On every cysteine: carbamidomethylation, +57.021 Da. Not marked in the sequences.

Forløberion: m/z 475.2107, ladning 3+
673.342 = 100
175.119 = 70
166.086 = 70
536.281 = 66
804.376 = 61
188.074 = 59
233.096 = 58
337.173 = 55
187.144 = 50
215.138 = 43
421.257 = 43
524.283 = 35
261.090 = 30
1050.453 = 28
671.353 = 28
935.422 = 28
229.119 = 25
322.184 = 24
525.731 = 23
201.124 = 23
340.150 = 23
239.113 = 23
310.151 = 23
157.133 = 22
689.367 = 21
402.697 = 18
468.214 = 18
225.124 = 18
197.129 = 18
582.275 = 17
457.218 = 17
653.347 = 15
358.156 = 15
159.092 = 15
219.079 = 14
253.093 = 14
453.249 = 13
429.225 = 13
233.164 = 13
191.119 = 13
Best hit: MELDMMHDVFR (very strong, 99%)
Chemical formula: C60H94N16O18S3
Matched intensity: 56%
Backbone bonds with an ion: 9 of 10
Observed mass: 1422.610 Da
Stretches of unproven order: M1-E2
What each peak is: [(175.119, "y(1)"), (201.124, "LD-CO internal"), (229.119, "LD internal"), (233.096, "a(2)"), (253.093, "HD internal"), (261.090, "b(2)"), (322.184, "y(2)"), (337.173, "y(5)++"), (402.697, "y(6)++"), (421.257, "y(3)"), (468.214, "y(7)++"), (525.731, "y(8)++"), (536.281, "y(4)"), (582.275, "y(9)++"), (673.342, "y(5)"), (804.376, "y(6)"), (935.422, "y(7)"), (1050.453, "y(8)")]

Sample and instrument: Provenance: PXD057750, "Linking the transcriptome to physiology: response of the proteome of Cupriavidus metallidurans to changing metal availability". The sample material stems from Cupriavidus metallidurans CH34. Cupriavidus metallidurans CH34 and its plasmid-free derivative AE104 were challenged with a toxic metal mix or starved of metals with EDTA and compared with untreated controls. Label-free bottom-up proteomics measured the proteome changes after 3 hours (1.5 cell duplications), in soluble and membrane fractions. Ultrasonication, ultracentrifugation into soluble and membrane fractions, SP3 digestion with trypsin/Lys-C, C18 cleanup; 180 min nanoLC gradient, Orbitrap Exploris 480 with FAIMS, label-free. Conditions of this sample: medium: Tris-buffered mineral salt medium with sodium gluconate. Cleavage enzyme: trypsin. Precursors were fragmented using HCD; instrument: Orbitrap Exploris 480.